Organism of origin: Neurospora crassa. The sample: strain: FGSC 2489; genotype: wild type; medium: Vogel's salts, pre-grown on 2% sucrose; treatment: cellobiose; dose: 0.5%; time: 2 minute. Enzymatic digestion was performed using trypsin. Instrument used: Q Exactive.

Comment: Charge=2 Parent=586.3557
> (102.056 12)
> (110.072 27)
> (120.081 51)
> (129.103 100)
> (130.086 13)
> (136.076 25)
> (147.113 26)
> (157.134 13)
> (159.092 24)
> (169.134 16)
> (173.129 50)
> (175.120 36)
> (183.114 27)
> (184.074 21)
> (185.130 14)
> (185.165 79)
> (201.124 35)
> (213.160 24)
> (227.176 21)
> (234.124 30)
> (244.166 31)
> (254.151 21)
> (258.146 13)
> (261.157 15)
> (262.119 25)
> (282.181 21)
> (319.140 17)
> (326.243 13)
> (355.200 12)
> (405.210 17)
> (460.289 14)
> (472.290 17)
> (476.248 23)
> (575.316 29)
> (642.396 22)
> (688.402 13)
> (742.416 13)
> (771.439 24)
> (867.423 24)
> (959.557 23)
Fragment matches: 147.113: y1 +K; 261.157: y2 +N; 405.210: y4 +SG; 476.248: y5 +A; 575.316: y6 +V; 688.402: y7 +L; 959.557: y10 +GTL; 213.160: b2 +VI; 129.103: y1-H2O; 130.086: y1-NH3; 185.165: a2; 258.146: int VAS; 326.243: int LLV
Match: VIGTLLVASGNK
ID confidence: 99%
Modified residues: none
Theoretical neutral mass: 1170.6972 Da
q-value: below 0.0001
Neutral mass: 1170.697 Da